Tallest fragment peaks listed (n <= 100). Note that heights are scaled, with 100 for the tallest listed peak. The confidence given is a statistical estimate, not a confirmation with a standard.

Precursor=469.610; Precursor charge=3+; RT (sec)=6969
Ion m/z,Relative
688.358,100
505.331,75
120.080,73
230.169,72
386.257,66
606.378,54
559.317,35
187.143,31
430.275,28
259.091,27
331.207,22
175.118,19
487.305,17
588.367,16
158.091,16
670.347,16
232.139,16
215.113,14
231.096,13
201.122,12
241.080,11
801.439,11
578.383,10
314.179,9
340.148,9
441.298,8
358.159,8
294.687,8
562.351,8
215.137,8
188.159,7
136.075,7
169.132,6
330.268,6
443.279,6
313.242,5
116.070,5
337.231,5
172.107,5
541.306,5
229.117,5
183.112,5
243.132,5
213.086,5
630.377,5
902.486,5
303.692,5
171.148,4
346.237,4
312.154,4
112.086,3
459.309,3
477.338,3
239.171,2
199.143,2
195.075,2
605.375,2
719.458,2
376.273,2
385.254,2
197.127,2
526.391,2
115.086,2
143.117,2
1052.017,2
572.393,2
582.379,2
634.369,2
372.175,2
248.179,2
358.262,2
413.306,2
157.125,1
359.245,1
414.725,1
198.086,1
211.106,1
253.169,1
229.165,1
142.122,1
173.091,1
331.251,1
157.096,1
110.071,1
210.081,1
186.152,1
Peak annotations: 112.086 imm. R-NH3; 120.080 imm. F; 157.096 int(VG); 158.091 y(1)-NH3; 171.148 int(VV-CO); 175.118 y(1); 187.143 int(TI-CO); 197.127 int(TI-H2O); 199.143 int(VV); 201.122 int(EV-CO); 211.106 int(EV-H2O); 215.113 y(2)-NH3; 215.137 int(TI); 229.117 int(EV); 230.169 cleaved tag; 231.096 int(EE-CO); 232.139 y(2); 241.080 int(EE-H2O); 243.132 int(IE); 253.169 b(2)++; 259.091 int(EE); 294.687 b(3)-H2O++; 303.692 b(3)++; 314.179 y(3)-NH3; 331.207 y(3); 340.148 int(EEV-H2O); 358.159 int(EEV); 372.175 int(IEE); 430.275 y(4); 441.298 int(K(tmt)T-H2O); 459.309 int(K(tmt)T); 477.338 a(2); 505.331 b(2); 541.306 y(5)-H2O; 559.317 y(5); 572.393 int(K(tmt)TI); 578.383 a(3); 588.367 b(3)-H2O; 606.378 b(3); 630.377 y(9)++; 670.347 y(6)-H2O; 688.358 y(6); 719.458 b(4); 801.439 y(7); 902.486 y(8)
Ranking:
- FK(tmt)TIEEVVGR (99%)
Modified residues: a TMT 6/10/11-plex tag on K2
Elemental formula: C61[13C]4H108N15[15N]O18
Intensity explained: 79%
Backbone bonds with an ion: 9 of 9
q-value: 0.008
Measured neutral mass: 1405.808 Da

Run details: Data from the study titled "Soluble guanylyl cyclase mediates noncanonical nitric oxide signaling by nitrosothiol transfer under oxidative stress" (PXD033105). Organisms in this study: Mus musculus and Rattus norvegicus. Digestion protease: trypsin. The instrument used was Q Exactive HF.